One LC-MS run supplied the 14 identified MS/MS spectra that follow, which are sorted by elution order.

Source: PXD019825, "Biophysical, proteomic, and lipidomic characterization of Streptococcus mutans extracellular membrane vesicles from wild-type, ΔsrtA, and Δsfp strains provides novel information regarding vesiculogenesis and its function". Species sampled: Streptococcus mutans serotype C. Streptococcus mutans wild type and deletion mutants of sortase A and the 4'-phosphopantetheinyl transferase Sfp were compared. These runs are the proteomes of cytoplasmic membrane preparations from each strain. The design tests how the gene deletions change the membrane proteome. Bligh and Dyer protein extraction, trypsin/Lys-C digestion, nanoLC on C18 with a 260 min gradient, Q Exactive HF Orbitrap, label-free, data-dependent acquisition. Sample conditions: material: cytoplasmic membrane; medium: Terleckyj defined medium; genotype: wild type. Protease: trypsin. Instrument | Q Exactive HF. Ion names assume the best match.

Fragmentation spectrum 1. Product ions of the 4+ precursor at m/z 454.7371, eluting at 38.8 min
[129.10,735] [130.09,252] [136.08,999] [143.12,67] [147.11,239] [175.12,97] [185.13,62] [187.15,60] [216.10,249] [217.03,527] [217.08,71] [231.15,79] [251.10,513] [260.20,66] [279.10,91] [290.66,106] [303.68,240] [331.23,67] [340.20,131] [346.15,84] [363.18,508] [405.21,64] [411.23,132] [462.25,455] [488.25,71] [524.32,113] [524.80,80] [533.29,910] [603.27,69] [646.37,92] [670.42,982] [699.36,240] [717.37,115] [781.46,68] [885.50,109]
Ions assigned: 129.10: y1-H2O, 130.09: y1-NH3, 136.08: imm Y, 147.11: y1, 260.20: y2, 331.23: y3, 340.20: internal-PNK, 405.21: b3, 411.23: internal-PNKA, 524.32: internal-PNKAL, 524.80: y9++, 670.42: y6, 781.46: y7-NH3
Interpretation: FKEFTDYSQPNKALK
Confidence: almost certain

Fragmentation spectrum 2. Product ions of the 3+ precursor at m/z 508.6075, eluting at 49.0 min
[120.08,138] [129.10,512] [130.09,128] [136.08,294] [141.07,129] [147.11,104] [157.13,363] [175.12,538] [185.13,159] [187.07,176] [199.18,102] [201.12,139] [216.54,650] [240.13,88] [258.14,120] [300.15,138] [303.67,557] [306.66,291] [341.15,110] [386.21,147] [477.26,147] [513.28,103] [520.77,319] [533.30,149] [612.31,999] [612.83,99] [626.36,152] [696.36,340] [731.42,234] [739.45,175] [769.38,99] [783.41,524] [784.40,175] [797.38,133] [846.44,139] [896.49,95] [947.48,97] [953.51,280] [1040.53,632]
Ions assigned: 136.08: imm Y, 175.12: y1, 187.07: b2, 240.13: internal-ISG-H2O, 258.14: internal-ISG, 300.15: b3, 477.26: y8++, 520.77: y9++, 533.30: y4, 612.83: y11++, 696.36: y5, 783.41: y6, 896.49: y7, 953.51: y8, 1040.53: y9
Interpretation: ADIAISGLSYTKER
Confidence: almost certain

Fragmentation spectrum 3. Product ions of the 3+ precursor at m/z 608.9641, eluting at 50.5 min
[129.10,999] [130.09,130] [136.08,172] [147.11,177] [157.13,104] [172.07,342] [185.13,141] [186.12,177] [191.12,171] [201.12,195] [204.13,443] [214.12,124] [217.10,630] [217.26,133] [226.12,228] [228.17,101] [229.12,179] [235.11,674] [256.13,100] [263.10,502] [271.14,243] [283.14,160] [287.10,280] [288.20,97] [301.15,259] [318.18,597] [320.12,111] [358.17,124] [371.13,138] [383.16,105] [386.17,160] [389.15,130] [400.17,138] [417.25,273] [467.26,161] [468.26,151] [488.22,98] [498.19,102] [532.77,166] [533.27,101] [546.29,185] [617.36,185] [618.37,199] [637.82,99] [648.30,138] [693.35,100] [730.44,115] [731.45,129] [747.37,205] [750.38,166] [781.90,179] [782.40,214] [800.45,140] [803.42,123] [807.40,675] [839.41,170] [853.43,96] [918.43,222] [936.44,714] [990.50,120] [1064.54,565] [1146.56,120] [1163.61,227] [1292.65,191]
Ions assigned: 129.10: y1-H2O, 130.09: y1-NH3, 147.11: y1, 172.07: internal-GN, 186.12: y2-H2O, 201.12: internal-VE-CO, 204.13: y2, 214.12: internal-NV, 228.17: internal-VK, 229.12: internal-VE, 235.11: a2, 263.10: b2, 271.14: internal-GNV, 287.10: internal-DGN, 301.15: y3-NH3, 318.18: y3, 320.12: b3, 386.17: internal-DGNV, 417.25: y4, 532.77: y10++, 546.29: y5, 637.82: y12-H2O++, 693.35: y6, 750.38: y7, 781.90: y15++, 782.40: y15++ isotope, 807.40: y8, 839.41: y16++, 918.43: y9-H2O, 936.44: y9, 1064.54: y10, 1163.61: y11, 1292.65: y12
Interpretation: FDGNVEVKEGGFEVNGK
Confidence: almost certain

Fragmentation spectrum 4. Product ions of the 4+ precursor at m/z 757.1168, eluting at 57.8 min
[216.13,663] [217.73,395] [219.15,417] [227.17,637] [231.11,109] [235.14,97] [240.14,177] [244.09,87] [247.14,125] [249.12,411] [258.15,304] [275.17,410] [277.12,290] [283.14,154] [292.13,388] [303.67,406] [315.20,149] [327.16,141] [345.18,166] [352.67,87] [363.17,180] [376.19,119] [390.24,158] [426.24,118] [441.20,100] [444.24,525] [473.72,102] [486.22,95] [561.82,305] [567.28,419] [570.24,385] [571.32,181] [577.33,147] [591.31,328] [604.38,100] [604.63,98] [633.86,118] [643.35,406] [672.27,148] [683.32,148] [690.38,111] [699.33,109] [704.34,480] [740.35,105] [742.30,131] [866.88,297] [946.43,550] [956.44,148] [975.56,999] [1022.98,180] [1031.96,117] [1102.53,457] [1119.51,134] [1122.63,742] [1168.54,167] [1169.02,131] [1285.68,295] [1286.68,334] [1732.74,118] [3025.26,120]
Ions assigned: 258.15: y2-NH3, 275.17: y2, 315.20: b3, 345.18: internal-SKE, 352.67: y5++, 363.17: internal-YQA, 376.19: internal-EFV, 426.24: b4-H2O, 444.24: b4, 473.72: y7++, 567.28: y4, 591.31: b5, 690.38: b6, 704.34: y5, 866.88: y14++, 946.43: y7, 1022.98: y17++, 1102.53: y9, 1168.54: y19++, 1732.74: y14
Interpretation: VSKEFVYQAIQHSDQYGVNQHYEKQ
Confidence: highly likely

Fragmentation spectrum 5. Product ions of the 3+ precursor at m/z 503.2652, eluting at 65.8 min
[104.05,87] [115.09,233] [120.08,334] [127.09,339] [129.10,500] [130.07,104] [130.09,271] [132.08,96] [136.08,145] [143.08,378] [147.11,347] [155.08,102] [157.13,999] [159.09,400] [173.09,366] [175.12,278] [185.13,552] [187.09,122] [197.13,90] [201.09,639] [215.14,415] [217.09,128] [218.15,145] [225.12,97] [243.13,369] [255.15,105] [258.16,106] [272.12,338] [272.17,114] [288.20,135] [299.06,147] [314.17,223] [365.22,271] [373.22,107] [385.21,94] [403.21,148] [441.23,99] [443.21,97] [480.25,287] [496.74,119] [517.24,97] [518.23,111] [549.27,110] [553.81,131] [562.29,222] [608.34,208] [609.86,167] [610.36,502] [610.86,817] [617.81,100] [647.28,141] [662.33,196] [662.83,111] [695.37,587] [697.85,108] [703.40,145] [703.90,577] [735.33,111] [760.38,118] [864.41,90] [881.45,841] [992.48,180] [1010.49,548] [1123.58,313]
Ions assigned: 115.09: internal-AA-CO, 120.08: imm F, 129.10: y1-H2O, 130.09: y1-NH3, 143.08: internal-AA, 147.11: y1, 157.13: a2, 159.09: imm W, 173.09: internal-AE-CO, 185.13: b2, 201.09: internal-AE, 215.14: internal-EL-CO, 218.15: y2, 225.12: internal-EL-H2O, 243.13: internal-EL, 272.12: internal-AAE, 314.17: internal-AEL, 365.22: y3, 385.21: b4, 441.23: y7++, 443.21: internal-AELE, 480.25: y4, 496.74: y8-H2O++, 517.24: internal-WSKD, 562.29: y9++, 608.34: y5, 617.81: y10-H2O++, 662.33: y11++, 695.37: y6, 697.85: y12++, 881.45: y7, 992.48: y8-H2O, 1010.49: y8, 1123.58: y9
Interpretation: LAAELEWSKDFAK
Confidence: almost certain

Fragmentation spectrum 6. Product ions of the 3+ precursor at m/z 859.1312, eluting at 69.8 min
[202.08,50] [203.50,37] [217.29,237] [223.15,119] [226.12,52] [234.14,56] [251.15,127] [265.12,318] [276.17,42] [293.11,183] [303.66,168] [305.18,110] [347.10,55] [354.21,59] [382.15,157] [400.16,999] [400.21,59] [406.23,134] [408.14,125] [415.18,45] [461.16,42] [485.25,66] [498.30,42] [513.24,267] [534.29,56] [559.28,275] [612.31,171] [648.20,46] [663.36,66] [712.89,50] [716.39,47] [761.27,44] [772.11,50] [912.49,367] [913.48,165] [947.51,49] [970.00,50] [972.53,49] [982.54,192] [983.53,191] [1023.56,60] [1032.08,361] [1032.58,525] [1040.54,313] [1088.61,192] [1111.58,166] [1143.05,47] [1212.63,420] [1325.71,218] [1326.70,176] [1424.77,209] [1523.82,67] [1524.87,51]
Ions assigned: 234.14: y2, 305.18: y3, 382.15: b3-H2O, 400.16: b3, 406.23: y4, 485.25: a4, 513.24: b4, 534.29: y5, 612.31: b5, 982.54: y19++, 1023.56: y20-NH3++, 1032.08: y20++, 1032.58: y20++ isotope, 1088.61: y21++
Interpretation: DFHIVAETGIHARPATLLVQTASK
Confidence: highly likely
Likely interfering peptide: YEDC(+57.02)ADADLVVITAGAPQKPGETR/3 at m/z 859.42, with 276.17: y2, 293.11: b2, 408.14: b3, 559.28: y5, 912.49: y8, 983.53: y9, 1040.54: y10, 1111.58: y11, 1212.63: y12, 1325.71: y13, 1424.77: y14

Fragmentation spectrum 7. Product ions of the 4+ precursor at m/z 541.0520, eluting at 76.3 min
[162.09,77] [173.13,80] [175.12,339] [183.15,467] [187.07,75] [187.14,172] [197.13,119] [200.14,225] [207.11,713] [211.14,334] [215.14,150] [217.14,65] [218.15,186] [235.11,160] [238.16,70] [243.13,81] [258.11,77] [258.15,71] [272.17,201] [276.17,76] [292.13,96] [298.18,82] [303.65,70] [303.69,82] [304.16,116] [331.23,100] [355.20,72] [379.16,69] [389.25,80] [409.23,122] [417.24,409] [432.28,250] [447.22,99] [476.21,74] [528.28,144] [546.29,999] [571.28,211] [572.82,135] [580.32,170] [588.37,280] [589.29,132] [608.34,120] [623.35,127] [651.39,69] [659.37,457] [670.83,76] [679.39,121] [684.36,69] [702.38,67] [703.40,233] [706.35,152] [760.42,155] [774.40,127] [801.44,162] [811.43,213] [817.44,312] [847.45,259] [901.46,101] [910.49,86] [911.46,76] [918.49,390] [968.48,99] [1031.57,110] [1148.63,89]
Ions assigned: 175.12: y1, 258.11: internal-ADA, 258.15: internal-AVS, 276.17: b2, 304.16: y2, 389.25: b3, 417.24: y3, 528.28: y4-H2O, 546.29: y4, 572.82: b10++, 608.34: b11++, 659.37: y5, 760.42: y6, 847.45: y7
Interpretation: KFIQKELADAAVSTIEIER
Confidence: almost certain

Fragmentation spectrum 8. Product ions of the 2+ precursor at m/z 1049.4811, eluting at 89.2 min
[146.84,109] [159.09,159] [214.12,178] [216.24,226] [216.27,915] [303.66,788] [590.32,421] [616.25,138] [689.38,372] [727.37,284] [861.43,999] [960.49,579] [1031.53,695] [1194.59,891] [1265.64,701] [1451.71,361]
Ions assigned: 159.09: imm W, 214.12: b3, 590.32: y5, 689.38: y6, 861.43: y8, 960.49: y9, 1031.53: y10, 1194.59: y11, 1265.64: y12, 1451.71: y13
Interpretation: GGVADSC(+57.02)WAYAVGDVSQEVK
Confidence: highly likely

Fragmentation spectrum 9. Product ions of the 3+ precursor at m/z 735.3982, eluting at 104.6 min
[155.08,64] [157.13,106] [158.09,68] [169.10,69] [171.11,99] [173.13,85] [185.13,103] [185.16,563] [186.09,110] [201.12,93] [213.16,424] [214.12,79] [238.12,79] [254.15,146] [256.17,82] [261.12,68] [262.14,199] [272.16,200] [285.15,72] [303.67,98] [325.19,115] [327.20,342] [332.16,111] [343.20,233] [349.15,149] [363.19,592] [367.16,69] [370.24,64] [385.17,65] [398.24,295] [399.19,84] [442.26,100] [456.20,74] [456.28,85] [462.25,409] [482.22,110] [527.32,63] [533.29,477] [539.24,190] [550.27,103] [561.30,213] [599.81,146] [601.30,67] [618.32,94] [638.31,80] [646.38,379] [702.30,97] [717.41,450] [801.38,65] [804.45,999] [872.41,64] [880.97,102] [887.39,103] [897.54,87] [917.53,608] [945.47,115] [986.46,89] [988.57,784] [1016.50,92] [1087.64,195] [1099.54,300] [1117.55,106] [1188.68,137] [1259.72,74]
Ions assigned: 155.08: internal-GP, 157.13: internal-AL-CO, 158.09: internal-NA-CO, 171.11: internal-VA, 173.13: internal-TV-CO, 185.13: internal-AL, 185.16: a2, 186.09: internal-NA, 201.12: internal-TV, 213.16: b2, 214.12: internal-VN, 254.15: internal-ATV-H2O, 256.17: internal-ALA, 262.14: y2, 272.16: internal-ATV, 285.15: internal-VNA, 327.20: b3, 343.20: internal-ATVA, 349.15: internal-NAY, 363.19: y3, 370.24: a4, 385.17: internal-GPTE, 398.24: b4, 399.19: internal-PTEA, 462.25: y4, 533.29: y5, 561.30: b5, 601.30: b6-NH3, 618.32: b6, 646.38: y6, 717.41: y7, 804.45: y8, 917.53: y9, 945.47: b9, 988.57: y10, 1016.50: b10, 1087.64: y11, 1099.54: b11-H2O, 1117.55: b11, 1188.68: y12, 1259.72: y13
Interpretation: IVNAYGPTEATVALSALAVTDK
Confidence: almost certain

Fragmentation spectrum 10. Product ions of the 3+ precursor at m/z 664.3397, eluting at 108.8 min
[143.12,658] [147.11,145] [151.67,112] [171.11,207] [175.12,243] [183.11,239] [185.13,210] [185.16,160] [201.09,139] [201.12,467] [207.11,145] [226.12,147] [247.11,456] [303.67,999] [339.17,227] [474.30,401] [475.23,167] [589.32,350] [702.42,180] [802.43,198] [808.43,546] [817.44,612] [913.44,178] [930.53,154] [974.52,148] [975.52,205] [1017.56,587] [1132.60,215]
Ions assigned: 175.12: y1, 201.12: a2, 339.17: b3-H2O, 474.30: y4, 589.32: y5, 702.42: y6, 817.44: y7, 930.53: y8, 1017.56: y9
Interpretation: EVQFDNIQSLDLDLSVR
Confidence: highly likely

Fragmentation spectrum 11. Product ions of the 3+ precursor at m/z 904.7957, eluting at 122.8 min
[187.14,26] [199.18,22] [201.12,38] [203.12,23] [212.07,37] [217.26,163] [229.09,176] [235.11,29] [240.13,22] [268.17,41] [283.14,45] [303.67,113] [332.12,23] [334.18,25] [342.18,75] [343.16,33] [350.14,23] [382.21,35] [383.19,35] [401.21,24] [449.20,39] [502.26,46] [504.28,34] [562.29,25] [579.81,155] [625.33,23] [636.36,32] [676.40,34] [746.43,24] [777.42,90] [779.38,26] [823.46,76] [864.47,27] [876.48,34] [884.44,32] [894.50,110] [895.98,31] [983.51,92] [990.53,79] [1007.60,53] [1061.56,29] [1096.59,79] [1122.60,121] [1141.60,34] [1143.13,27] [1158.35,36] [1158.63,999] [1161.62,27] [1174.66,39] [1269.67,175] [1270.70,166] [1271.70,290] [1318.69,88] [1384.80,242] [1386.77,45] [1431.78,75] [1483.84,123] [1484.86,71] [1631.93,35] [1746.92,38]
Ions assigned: 235.11: internal-SF, 268.17: b3-H2O, 283.14: internal-PAN, 332.12: internal-SFD-H2O, 334.18: internal-SFV, 343.16: internal-LGGD, 350.14: internal-SFD, 382.21: b5-H2O, 401.21: y3, 449.20: internal-DSFV, 502.26: y4, 579.81: y10++, 636.36: y11++, 777.42: y6, 876.48: y7, 990.53: y8, 1061.56: y9, 1141.60: y10-NH3, 1158.63: y10, 1271.70: y11, 1384.80: y12, 1483.84: y13
Interpretation: ATLGGDMSFDSFVIIPANVFKTPER
Confidence: highly likely

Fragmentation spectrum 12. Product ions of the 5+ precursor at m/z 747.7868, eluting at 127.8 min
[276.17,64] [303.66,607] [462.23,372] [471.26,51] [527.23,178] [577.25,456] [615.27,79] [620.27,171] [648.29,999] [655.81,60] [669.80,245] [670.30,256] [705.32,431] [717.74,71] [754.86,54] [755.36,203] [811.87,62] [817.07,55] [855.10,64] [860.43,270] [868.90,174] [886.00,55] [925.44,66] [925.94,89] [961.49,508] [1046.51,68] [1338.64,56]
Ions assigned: 462.23: y4, 471.26: internal-IKDN, 527.23: b9++, 577.25: y5, 615.27: b5, 620.27: b10++, 648.29: y6, 669.80: b11++, 670.30: b11++ isotope, 705.32: b12++, 754.86: b13++, 811.87: b14++, 868.90: b16++, 925.44: b17++, 925.94: b17++ isotope, 961.49: y9, 1046.51: b19++
Interpretation: RIDDDSHVDWVAVNGGIIEIKDNLVTIVADSAER
Confidence: highly likely

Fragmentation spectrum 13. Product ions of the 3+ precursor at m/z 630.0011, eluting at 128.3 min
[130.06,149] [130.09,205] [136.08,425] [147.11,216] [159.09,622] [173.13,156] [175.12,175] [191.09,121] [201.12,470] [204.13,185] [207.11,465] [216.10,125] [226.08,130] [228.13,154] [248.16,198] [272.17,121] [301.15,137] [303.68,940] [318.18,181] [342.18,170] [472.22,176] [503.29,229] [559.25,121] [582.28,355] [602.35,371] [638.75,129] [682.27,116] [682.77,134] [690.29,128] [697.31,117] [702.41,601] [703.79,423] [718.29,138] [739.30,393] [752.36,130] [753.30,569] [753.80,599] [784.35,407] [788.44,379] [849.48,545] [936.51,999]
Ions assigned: 130.09: y1-NH3, 147.11: y1, 191.09: a2, 248.16: y2, 342.18: internal-NNL, 702.41: y6, 752.36: b7, 849.48: y7, 936.51: y8
Interpretation: MSFTTALSLSFNNLLTK
Confidence: highly likely

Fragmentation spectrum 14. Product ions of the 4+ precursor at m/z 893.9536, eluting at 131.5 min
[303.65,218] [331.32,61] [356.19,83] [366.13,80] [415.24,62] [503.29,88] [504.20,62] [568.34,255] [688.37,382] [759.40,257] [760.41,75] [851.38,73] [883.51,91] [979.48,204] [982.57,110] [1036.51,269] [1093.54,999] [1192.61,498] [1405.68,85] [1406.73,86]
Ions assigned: 356.19: internal-INQ, 366.13: internal-SYD, 415.24: internal-PFAV, 503.29: y5, 568.34: b5, 688.37: y7, 759.40: y8, 883.51: b8, 979.48: y10, 982.57: b9, 1036.51: y11, 1093.54: y12, 1192.61: y13
Interpretation: LVINQPFAVTSTEGSYDVFVNVVGGGYAGQSGAIR
Confidence: highly likely